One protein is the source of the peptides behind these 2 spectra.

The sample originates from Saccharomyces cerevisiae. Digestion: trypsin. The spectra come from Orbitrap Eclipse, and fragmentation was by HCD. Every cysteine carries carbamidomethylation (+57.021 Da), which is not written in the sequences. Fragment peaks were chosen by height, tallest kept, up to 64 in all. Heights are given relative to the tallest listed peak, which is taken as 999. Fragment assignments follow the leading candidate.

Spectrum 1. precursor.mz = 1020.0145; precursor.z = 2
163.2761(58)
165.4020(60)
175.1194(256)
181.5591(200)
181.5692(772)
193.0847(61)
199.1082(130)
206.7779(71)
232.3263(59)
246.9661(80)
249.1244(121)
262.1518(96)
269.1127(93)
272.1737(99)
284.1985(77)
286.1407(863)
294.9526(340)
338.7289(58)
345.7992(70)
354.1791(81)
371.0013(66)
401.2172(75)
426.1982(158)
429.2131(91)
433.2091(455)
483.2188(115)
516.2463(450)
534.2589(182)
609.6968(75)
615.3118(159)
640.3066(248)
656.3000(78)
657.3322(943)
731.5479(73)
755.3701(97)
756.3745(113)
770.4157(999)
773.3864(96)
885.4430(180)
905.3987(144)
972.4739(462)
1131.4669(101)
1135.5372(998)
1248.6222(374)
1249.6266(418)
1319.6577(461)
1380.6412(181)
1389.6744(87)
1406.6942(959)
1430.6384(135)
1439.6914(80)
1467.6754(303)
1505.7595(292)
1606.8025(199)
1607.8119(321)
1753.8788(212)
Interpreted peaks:
y1 175.1194
int. FT 249.1244
b2-17 269.1127
b2 286.1407
int. PQQ 354.1791
b3 433.2091
int. PQQE 483.2188
b4-18 516.2463
b4 534.2589
b5-18 615.3118
y5-17 640.3066
y5 657.3322
y6 770.4157
b7-18 773.3864
y7 885.4430
y8 972.4739
y9 1135.5372
y10 1248.6222
y10 iso1 1249.6266
y11 1319.6577
y12-17 1389.6744
y12 1406.6942
y13 1505.7595
y14 1606.8025
y14 iso1 1607.8119
y15 1753.8788
Proposed sequence: DK[Acetyl]FTVSAIYSDLPQQER (confidence 99%)

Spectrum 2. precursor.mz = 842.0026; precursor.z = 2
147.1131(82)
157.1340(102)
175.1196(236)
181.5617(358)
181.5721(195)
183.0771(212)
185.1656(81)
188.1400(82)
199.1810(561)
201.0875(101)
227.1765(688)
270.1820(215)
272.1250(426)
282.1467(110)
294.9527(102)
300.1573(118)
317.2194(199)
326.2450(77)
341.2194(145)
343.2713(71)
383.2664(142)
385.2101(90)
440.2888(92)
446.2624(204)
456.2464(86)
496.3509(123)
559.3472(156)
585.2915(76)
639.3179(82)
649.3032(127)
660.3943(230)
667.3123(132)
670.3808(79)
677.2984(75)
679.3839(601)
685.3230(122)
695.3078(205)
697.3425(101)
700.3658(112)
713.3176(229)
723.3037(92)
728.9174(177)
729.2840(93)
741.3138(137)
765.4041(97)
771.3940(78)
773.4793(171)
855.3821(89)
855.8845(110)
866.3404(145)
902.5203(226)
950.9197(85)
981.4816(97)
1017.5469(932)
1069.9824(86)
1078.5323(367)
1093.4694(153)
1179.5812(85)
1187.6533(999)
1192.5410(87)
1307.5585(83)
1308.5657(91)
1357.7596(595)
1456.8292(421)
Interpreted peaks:
y1 147.1131
a2 199.1810
b2 227.1765
int. VK[Acetyl] 270.1820
int. LEG-18 282.1467
int. LEG 300.1573
y3 317.2194
b3 326.2450
int. K[Acetyl]K[Acetyl] 341.2194
int. LVK[Acetyl] 383.2664
int. VK[Acetyl]K[Acetyl] 440.2888
y4 446.2624
int. K[Acetyl]K[Acetyl]D 456.2464
b4 496.3509
y5 559.3472
int. K[Acetyl]K[Acetyl]DE 585.2915
y6 660.3943
y11-18^2 670.3808
y11^2 679.3839
y12^2 728.9174
y7 773.4793
y8 902.5203
y9 1017.5469
y10 1187.6533
y11 1357.7596
y12 1456.8292
Proposed sequence: ILVK[Acetyl]K[Acetyl]DELTLEGIK (confidence 90%)

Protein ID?
ATP-dependent RNA helicase eIF4A (TIF1, P10081).

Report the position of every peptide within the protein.
ILVKKDELTLEGIK (222-235), DKFTVSAIYSDLPQQER (283-299).

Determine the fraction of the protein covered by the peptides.
31 of 395 residues (8%).